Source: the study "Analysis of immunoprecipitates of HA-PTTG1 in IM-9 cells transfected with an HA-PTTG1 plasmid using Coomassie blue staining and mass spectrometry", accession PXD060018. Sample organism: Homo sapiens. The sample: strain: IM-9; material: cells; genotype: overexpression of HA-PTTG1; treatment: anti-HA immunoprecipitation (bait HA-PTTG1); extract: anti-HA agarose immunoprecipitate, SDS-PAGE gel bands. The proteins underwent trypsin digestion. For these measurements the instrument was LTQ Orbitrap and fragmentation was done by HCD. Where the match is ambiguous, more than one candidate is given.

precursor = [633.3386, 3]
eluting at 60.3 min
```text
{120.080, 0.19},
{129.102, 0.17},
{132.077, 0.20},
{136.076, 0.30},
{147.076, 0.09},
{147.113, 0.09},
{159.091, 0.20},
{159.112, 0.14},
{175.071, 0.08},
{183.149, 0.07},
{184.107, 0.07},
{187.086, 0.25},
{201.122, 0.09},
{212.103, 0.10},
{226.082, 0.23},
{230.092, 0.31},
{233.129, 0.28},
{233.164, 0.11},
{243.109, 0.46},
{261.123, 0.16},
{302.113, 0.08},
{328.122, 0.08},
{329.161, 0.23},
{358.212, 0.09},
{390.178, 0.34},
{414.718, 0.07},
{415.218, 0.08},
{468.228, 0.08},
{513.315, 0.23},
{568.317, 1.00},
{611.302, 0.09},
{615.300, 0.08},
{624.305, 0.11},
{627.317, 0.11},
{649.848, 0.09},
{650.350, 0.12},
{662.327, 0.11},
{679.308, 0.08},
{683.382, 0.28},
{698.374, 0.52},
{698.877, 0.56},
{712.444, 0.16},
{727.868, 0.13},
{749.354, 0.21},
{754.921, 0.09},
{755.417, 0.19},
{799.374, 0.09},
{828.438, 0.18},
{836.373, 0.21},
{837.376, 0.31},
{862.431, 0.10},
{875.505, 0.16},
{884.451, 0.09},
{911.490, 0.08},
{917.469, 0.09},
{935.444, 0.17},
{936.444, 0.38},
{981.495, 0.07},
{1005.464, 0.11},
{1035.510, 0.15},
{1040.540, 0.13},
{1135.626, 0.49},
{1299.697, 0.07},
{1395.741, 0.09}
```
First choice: NQFLPYPYYAKPAAVR (confidence 0.99)
Modified residues: none
Matched intensity: 47%
Cleavages seen: 8 of 15
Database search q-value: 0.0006
Protein: Kappa-casein (CSN3, P02668)
Location: 74-89
Species: Bos taurus
Neutral mass: 1896.994 Da
Peptide ends: one end was not made by the enzyme
Interpreted peaks: 513.315 y5 | 712.444 y7 | 875.505 y8 | 1135.626 y10 | 568.317 y10++ | 649.848 y11++ | 1395.741 y12 | 698.374 y12++ | 754.921 y13++ | 243.109 b2 | 390.178 b3 | 226.082 b2-NH3 | 233.129 internal PY-CO | 261.123 internal PY | 358.212 internal FLP | 120.080 imm(F) | 136.076 imm(Y) | 650.350 y11++ iso1 | 698.877 y12++ iso1